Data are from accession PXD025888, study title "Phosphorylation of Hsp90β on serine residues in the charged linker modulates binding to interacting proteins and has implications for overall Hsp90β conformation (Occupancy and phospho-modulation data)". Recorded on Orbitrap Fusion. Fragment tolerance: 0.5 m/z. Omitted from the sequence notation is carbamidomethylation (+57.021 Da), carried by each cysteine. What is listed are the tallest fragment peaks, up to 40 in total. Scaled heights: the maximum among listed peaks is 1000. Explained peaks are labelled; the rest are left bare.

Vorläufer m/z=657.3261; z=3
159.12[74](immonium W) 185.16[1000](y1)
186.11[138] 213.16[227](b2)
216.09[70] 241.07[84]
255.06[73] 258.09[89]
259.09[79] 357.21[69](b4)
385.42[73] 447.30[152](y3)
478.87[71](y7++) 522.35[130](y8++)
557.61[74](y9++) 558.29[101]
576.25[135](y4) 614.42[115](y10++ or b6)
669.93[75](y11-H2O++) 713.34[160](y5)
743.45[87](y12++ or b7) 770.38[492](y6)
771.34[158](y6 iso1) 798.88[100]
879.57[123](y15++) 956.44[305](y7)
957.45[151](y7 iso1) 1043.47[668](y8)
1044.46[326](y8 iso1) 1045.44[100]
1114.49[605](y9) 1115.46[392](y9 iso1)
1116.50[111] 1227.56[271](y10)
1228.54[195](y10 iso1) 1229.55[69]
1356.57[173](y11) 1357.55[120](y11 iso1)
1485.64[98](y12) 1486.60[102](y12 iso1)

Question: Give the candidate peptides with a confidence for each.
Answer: LVGSQEELASWGHEYVR(+10.01)
Confidence: almost certain
Competing matches: nothing close